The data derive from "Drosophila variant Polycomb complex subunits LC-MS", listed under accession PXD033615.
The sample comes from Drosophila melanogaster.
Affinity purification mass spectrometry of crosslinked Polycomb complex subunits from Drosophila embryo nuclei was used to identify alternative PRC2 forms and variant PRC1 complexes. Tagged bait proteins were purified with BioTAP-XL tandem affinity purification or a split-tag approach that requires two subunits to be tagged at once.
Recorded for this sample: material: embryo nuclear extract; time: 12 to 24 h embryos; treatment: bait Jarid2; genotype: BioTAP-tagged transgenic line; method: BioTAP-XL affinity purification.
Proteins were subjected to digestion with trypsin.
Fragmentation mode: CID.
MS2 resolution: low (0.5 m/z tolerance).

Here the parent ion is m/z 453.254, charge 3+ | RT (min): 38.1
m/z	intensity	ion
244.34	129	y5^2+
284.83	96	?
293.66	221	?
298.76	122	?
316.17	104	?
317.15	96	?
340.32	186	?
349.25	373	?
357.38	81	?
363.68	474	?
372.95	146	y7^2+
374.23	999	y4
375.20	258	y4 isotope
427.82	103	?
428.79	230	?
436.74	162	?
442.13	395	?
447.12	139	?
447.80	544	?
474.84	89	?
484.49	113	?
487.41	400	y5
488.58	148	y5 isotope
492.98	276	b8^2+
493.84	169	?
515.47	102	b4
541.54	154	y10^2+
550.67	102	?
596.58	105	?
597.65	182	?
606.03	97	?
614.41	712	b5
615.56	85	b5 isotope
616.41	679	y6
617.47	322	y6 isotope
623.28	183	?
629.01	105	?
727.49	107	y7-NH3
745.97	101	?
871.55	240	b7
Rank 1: LYHTVQELGGLK, probability 99%
Formula: C62H100N16O18
Protein match: Jumonji, AT rich interactive domain protein 2 (Jarid2, Q9VT00)
Precursor neutral mass: 1356.740 Da
Order not fixed by the main ion series: L1-Y2, H3-T4, G9-K12